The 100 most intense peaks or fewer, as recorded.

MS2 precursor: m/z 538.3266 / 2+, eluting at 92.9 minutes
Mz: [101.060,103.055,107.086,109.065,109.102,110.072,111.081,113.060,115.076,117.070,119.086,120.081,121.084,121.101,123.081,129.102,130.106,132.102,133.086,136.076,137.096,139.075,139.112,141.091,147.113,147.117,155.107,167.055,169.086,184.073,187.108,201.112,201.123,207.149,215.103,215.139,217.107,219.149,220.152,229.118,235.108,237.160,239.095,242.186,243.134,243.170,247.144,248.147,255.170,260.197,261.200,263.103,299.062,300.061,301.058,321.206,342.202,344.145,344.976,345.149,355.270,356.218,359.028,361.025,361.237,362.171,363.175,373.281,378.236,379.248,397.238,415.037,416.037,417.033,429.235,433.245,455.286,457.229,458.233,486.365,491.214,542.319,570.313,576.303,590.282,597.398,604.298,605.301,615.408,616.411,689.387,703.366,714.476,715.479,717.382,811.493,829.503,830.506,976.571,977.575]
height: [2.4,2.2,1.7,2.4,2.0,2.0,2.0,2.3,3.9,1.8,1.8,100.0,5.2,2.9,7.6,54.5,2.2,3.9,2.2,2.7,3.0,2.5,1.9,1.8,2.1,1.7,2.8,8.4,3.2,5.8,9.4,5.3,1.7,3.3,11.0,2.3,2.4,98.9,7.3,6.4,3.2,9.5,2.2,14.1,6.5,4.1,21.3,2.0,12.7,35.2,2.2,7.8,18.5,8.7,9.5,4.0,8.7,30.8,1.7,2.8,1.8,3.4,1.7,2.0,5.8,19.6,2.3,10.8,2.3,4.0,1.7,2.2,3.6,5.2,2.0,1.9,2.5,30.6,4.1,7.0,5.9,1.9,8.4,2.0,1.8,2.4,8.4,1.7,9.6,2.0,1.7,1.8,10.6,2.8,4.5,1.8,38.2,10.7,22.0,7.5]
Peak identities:
ion	m/z
imm F	120.081
a2	219.149
y7	829.503
y2	260.197
internal DVE	344.145
internal DVEL	457.229
y8	976.571
b2	247.144
b3	362.171
y2-18	242.186
internal DV	215.103
y3	373.281
y7 isotope	830.506
y6	714.476
y5	615.408
internal DV-28	187.108
internal VEL	342.202
internal FD	263.103
y8 isotope	977.575
a2 isotope	220.152
y4	486.365
internal EL	243.134
internal VE	229.118
internal FDVE	491.214
imm F isotope	121.084
internal DVEL isotope	458.233
y2-17	243.170
y1	132.102
internal ELL	356.218
internal FD-28	235.108
internal DVE isotope	345.149
y6 isotope	715.479
internal VELL	455.286
y5-18	597.398
b3 isotope	363.175
internal EL-28	215.139
y2 isotope	261.200
b2 isotope	248.147
y5 isotope	616.411
y7-18	811.493
b6	703.366
y3-18	355.270
b5	590.282
internal VE-28	201.123
Peptide candidates:
1) VFDVELLKL (confidence 99%)
Modifications: none | Chemical formula: C52H86N10O14 | Calculated mass: 1074.6325 Da | Mass error: +5.7 ppm | Intensity explained: 68% | Bond coverage: 8 of 8 | Source protein: Peptidyl-prolyl cis-trans isomerase FKBP1A (Fkbp1a, P26883) | Protein positions: 99-107 | Organism: Mus musculus

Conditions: The sample is from Mus musculus. Sample conditions: material: brain; strain: C57BL/KS; genotype: Lepr db/+; health: lean control; time: age 15 weeks. Sample preparation did not include digestion with a protease. Acquired with HCD fragmentation.